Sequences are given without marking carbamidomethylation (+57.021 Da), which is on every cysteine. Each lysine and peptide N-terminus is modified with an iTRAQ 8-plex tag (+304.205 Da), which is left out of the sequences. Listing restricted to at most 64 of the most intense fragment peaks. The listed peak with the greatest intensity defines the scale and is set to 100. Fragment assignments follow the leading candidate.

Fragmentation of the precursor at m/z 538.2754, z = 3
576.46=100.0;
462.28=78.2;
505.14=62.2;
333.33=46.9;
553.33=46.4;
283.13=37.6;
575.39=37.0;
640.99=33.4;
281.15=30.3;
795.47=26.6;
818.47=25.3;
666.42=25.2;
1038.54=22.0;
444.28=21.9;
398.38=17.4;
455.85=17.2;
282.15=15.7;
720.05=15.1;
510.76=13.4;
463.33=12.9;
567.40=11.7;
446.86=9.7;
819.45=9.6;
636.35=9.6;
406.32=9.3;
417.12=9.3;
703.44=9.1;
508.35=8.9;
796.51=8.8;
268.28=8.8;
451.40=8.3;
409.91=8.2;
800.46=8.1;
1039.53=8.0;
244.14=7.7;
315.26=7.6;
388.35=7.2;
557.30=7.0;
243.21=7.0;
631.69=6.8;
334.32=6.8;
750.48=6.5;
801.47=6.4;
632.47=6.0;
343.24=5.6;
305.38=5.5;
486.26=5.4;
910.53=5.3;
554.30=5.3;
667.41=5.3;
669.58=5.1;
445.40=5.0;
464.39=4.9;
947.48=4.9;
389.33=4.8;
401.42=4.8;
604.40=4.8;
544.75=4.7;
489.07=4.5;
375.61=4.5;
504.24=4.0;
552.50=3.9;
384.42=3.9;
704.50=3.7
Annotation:
333.33: y3
462.28: y4
575.39: y5
703.44: y6
818.47: y7
409.91: y7 2+
947.48: y8
604.40: y10 2+
406.32: b1
553.33: b2
666.42: b3
795.47: b4
398.38: b4 2+
910.53: b5
455.85: b5 2+
1038.54: b6
576.46: b7 2+
640.99: b8 2+
669.58: b9 2+
720.05: b10 2+
315.26: y3-H2O
444.28: y4-H2O
557.30: y5-H2O
343.24: y6-H2O 2+
800.46: y7-H2O
446.86: b5-H2O 2+
510.76: b6-H2O 2+
567.40: b7-H2O 2+
445.40: y4-H2O 13C
463.33: y4 13C
554.30: b2 13C
667.41: b3 13C
704.50: y6 13C
796.51: b4 13C
819.45: y7 13C
1039.53: b6 13C
ID: TM(ox)LEDQLEGTR
Est. probability: 0.99
Other candidates: none in contention
Modified residues: oxidation on M2 | Precursor error: -2.3 ppm | Observed mass: 1611.804 Da

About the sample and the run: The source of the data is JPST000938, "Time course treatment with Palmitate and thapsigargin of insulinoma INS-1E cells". The sample originates from Rattus rattus. Experimental condition: material: INS-1E insulinoma cells; strain: INS-1E. Digest: trypsin. Tandem mass spectra were obtained on LTQ Orbitrap Velos by means of CID fragmentation. Fragment masses are of low resolution, good to about 0.5 m/z.